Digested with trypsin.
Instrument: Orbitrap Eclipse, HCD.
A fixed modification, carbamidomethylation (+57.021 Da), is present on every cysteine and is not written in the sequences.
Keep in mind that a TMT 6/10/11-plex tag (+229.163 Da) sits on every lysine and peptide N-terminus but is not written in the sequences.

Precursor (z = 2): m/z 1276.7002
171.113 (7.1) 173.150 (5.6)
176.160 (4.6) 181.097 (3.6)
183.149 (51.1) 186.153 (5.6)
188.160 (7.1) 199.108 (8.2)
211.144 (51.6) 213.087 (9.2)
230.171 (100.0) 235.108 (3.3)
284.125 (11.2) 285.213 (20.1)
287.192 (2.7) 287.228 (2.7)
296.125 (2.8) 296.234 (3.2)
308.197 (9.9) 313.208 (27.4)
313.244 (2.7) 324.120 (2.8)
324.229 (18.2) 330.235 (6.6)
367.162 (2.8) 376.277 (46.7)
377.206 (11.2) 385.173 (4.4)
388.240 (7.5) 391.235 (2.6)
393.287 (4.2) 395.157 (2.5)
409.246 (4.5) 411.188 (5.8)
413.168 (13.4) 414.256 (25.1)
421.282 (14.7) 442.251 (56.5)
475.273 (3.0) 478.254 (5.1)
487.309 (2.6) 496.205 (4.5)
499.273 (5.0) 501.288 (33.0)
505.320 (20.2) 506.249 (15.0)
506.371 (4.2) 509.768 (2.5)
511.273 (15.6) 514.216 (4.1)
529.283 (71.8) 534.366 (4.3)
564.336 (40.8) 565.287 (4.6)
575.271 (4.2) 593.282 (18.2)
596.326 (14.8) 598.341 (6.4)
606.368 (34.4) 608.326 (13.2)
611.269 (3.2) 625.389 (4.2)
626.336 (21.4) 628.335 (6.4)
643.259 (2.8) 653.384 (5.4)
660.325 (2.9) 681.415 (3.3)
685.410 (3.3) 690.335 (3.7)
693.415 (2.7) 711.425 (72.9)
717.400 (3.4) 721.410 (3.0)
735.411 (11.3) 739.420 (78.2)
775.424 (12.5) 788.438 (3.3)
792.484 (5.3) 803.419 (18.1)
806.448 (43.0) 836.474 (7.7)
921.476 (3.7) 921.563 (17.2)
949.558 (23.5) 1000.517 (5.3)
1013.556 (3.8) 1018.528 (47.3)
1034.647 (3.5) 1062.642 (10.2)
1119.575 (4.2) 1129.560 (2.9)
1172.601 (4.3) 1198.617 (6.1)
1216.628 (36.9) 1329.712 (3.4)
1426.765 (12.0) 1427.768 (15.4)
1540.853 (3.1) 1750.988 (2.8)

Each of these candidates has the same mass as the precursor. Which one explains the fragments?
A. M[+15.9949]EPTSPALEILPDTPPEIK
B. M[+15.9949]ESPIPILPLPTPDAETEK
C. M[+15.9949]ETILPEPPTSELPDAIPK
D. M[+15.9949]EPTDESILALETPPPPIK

B
Matching b and y ions: 4 for A, 17 for B, 3 for C and 3 for D.

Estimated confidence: firm
Marked peaks: 230.17 = tag ion; 739.42 = b5-CH4SO; 529.28 = b3-CH4SO; 442.25 = b2-CH4SO; 1018.53 = y7; 376.28 = y1; 806.45 = y5; 1216.63 = y9; 606.37 = y3; 949.56 = b7-CH4SO; 626.34 = b4-CH4SO; 505.32 = y2; 593.28 = b3; 324.23 = int(IPI); 803.42 = b5; 1427.77 = y11 iso1; 506.25 = b2; 421.28 = int(PIPI); 413.17 = int(PDAE); 775.42 = a5; 1426.77 = y11; 735.41 = y4; 284.13 = int(PDA); 377.21 = b1; 1062.64 = b8-CH4SO; 308.20 = int(PIP); 836.47 = b6-CH4SO; 1198.62 = y9-H2O; 411.19 = int(PTPD); 1000.52 = y7-H2O; 478.25 = a2; 565.29 = a3; 409.25 = int(PLPT); 385.17 = int(TPDA); 534.37 = int(PIPIL); 1119.58 = y8; 575.27 = b3-H2O; 514.22 = int(PDAET); 1013.56 = b7; 690.34 = b4; 921.48 = y6; 717.40 = y4-H2O; 1329.71 = y10; 788.44 = y5-H2O; 611.27 = int(PTPDAE); 643.26 = int(PDAETE); 487.31 = y2-H2O